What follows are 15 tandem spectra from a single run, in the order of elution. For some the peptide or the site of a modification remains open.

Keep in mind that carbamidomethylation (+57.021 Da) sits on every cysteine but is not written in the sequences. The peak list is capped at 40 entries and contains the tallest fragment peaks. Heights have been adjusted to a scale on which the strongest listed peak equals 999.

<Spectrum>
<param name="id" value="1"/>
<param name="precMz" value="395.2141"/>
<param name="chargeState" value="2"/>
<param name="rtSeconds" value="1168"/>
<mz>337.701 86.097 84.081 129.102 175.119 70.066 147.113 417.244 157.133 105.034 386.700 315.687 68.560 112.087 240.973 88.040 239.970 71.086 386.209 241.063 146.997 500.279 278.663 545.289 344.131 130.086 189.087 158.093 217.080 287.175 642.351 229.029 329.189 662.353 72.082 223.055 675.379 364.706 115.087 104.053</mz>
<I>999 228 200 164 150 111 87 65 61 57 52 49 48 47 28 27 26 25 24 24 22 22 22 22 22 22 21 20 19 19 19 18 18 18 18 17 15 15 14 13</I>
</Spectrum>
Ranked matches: not identified

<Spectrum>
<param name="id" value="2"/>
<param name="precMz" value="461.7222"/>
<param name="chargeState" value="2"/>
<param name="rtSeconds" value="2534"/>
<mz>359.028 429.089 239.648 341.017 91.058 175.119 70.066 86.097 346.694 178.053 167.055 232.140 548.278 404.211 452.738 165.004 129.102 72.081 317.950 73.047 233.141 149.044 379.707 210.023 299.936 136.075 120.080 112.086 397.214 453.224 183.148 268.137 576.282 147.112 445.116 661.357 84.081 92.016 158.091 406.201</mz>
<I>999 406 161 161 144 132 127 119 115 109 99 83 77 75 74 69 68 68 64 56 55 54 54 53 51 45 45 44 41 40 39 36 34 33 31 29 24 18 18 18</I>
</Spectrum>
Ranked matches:
* KEMQSSGR: low
Assigned peaks:
  175.12 y1
  232.14 y2
  406.20 y4
  158.09 y1-NH3
  84.08 imm K-NH3
  112.09 imm R-NH3

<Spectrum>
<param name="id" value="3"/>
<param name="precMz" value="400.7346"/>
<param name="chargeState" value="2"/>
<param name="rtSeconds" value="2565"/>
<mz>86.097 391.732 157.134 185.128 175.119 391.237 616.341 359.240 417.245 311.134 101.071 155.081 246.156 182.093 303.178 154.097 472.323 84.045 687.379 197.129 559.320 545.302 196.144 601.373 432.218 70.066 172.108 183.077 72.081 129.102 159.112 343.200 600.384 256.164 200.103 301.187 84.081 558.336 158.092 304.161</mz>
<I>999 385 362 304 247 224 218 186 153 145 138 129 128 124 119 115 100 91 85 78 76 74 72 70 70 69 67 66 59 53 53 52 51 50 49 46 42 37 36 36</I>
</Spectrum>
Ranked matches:
* LAALEQR: high
Assigned peaks:
  175.12 y1
  303.18 y2
  432.22 y3
  545.30 y4
  616.34 y5
  687.38 y6
  185.13 b2
  256.16 b3
  158.09 y1-NH3
  157.13 a2
  391.73 precursor-H2O++
  84.05 imm E-H2O
  86.10 imm L/I
  101.07 imm Q

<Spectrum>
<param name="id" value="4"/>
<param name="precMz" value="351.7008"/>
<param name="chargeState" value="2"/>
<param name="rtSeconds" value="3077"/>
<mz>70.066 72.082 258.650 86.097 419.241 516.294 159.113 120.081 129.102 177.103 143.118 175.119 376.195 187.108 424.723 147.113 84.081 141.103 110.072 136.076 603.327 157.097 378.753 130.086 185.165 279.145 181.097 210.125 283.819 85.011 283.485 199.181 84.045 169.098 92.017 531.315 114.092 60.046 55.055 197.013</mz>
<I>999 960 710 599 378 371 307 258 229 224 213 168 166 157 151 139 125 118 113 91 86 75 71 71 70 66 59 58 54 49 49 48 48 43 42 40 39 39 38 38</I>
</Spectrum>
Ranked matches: unknown

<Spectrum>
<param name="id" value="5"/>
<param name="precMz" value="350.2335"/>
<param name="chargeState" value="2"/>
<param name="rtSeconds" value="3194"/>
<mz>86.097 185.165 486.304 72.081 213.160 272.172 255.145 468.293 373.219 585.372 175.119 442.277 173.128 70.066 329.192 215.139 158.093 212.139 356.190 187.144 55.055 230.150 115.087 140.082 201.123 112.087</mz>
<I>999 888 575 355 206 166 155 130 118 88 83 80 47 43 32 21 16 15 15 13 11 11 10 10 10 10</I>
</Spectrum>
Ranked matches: unassigned

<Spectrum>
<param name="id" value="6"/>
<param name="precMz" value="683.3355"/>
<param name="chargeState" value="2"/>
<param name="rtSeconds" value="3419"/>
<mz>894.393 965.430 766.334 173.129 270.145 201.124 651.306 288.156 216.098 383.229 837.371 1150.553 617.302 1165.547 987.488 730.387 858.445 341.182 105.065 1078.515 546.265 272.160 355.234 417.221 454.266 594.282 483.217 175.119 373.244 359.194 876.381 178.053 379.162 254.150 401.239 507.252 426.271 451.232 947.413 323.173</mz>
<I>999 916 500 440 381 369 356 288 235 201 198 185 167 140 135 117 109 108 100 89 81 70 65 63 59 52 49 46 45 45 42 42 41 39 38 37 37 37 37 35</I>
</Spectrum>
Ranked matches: none found

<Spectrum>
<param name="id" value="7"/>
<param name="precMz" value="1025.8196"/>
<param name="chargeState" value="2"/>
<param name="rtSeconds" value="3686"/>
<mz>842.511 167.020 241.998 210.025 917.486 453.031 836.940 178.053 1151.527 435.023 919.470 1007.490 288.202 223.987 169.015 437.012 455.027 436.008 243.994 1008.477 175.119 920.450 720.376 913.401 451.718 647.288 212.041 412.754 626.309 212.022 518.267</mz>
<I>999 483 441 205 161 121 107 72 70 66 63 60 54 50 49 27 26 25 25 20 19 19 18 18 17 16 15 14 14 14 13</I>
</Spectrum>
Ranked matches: no confident match

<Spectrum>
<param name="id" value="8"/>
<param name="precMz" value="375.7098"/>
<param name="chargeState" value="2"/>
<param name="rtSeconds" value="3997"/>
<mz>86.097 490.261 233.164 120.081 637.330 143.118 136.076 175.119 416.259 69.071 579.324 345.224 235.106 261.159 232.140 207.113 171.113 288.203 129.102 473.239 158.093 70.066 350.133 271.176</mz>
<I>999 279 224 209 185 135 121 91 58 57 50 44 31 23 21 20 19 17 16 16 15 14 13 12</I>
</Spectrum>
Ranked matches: no peptide assigned

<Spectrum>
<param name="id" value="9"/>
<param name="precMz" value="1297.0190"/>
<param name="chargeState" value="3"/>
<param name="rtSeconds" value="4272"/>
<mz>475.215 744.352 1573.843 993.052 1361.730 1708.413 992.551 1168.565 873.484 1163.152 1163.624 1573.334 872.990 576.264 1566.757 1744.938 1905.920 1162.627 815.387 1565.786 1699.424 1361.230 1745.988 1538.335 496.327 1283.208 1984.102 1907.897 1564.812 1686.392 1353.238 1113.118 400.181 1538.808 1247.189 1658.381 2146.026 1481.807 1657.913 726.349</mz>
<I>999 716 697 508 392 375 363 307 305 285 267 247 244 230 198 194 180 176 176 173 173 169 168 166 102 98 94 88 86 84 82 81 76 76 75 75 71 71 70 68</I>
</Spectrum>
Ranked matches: no peptide assigned

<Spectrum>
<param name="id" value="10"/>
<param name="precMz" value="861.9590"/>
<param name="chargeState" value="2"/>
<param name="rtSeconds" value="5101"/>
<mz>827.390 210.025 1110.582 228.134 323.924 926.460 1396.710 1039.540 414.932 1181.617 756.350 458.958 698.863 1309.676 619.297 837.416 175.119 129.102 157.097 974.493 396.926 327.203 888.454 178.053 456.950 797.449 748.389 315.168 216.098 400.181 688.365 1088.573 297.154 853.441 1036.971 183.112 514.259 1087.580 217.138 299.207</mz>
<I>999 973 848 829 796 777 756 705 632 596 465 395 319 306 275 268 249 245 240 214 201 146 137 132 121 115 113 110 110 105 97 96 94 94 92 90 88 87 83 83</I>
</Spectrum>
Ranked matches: unidentified

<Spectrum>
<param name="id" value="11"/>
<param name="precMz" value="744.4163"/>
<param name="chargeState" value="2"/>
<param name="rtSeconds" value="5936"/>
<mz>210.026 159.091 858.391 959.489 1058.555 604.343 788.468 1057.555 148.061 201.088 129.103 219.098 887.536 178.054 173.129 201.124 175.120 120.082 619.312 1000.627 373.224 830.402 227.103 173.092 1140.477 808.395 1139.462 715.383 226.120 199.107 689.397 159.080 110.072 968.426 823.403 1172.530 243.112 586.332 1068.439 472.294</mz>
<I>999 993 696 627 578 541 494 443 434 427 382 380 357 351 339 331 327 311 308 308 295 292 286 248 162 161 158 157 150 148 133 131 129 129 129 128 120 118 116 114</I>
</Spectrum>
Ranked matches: unknown

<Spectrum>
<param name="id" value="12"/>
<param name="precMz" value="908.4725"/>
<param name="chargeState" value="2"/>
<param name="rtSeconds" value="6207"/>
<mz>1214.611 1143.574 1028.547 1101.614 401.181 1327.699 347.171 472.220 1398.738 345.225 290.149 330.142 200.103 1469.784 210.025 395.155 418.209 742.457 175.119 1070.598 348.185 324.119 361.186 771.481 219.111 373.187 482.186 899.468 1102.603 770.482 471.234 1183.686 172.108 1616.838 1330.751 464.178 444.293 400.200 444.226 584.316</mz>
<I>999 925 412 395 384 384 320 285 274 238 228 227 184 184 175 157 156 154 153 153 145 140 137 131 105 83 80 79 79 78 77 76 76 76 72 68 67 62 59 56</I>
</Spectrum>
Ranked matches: unknown

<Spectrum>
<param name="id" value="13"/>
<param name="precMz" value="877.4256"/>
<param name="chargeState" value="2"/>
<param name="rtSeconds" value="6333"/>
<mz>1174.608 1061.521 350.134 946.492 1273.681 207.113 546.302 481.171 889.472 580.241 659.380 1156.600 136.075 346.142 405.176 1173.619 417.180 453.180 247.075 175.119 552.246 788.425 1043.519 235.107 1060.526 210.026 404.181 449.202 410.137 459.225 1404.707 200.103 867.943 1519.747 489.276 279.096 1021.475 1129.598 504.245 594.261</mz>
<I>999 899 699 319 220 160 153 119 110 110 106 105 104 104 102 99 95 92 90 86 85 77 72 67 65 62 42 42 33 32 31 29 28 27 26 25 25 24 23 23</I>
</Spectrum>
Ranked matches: unidentified
Part of the spectrum fits: AYDMVLNGTELGGGSIR (2+, m/z 876.93): y1 175.12, b2 235.11, b3 350.13, y5 489.28, y6 546.30, b5 580.24, y7 659.38, y8 788.43, y9 889.47, y10 946.49, y12 1173.62

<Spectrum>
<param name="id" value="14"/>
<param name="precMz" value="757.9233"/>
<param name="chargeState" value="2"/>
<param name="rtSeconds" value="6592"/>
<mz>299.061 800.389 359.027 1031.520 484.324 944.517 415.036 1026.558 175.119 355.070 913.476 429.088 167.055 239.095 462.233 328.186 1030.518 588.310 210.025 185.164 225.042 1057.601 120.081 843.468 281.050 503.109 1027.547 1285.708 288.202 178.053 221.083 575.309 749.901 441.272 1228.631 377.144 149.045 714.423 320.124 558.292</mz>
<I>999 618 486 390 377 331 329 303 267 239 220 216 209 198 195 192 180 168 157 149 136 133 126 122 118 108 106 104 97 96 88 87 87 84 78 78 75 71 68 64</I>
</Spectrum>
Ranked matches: no peptide assigned
Part of the spectrum fits: FGDGILLPDGQLDR (2+, m/z 758.39): y1 175.12, b3 320.12, b4 377.14, y5 588.31, y7 800.39, y8 913.48, y9 1026.56

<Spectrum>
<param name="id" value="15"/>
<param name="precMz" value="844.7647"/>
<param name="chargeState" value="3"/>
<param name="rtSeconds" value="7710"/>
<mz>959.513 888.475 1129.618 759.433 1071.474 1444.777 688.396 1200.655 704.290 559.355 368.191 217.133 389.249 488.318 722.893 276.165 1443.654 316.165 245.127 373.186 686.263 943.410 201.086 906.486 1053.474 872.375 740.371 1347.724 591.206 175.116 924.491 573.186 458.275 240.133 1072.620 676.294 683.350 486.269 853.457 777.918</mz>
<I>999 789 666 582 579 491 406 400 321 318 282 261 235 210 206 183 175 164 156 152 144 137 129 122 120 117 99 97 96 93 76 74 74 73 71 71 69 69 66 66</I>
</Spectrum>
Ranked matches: unidentified

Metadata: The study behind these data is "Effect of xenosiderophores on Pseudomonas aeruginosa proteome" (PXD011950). The sample was sourced from Pseudomonas aeruginosa PAO1. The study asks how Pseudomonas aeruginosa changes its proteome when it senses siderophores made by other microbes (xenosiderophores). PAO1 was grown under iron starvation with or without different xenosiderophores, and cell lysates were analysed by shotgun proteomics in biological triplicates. Cells lysed by sonication; protein precipitated with ammonium acetate in methanol, reduced, alkylated and digested with trypsin; nanoLC-MS/MS on an EASY-nLC 1000 with a Q Exactive Plus, label-free shotgun proteomics. Conditions of this sample: strain: PAO1; material: cell lysate; medium: iron-starvation medium. The digestion used trypsin.